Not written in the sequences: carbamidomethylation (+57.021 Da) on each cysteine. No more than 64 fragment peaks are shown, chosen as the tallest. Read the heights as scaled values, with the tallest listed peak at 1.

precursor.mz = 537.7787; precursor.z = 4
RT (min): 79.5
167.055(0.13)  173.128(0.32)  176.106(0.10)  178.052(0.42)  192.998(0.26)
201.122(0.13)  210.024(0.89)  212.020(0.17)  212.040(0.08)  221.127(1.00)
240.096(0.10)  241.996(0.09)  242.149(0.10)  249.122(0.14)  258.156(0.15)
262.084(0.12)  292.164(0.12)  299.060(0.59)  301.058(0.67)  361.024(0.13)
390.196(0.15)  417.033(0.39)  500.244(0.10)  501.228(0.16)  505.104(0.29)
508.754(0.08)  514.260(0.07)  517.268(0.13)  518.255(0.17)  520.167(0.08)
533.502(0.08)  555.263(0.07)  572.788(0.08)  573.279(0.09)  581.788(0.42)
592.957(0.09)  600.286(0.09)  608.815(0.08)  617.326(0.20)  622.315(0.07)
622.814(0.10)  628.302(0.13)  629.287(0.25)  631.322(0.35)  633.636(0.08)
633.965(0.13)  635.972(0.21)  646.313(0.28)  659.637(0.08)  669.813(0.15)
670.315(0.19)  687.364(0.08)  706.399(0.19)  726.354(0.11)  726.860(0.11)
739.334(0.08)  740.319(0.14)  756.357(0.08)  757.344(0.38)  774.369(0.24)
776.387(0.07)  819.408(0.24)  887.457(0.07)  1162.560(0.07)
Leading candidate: YKNEKELQEVIQQQNEK
Confidence: 99%
Mods: none; Theoretical neutral mass: 2147.0859 Da; Backbone bonds with an ion: 9 of 16; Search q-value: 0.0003; Protein: Sperm-associated antigen 5 (SPAG5, Q96R06); Organism: Homo sapiens; Order not fixed by the main ion series: Y1-K2, N3-L7, N15-K17
Peaks accounted for: y3+ 390.196, y4+ 518.255, y5+ 646.313, y6+ 774.369, y7+ 887.457, y10++ 622.315, b2+ 292.164, b8++ 517.268, b9+ 1162.560, b9++ 581.788, b10++ 631.322, y4-H2O+ 500.244, y4-NH3+ 501.228, y5-H2O+ 628.302, y5-NH3+ 629.287, y6-H2O+ 756.357, y6-NH3+ 757.344, b8-NH3++ 508.754, b9-H2O++ 572.788, b9-NH3++ 573.279, b10-NH3++ 622.814

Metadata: Species listed for the study: Homo sapiens and Mus musculus. The enzyme used for digestion was trypsin. For these measurements the instrument was Q Exactive.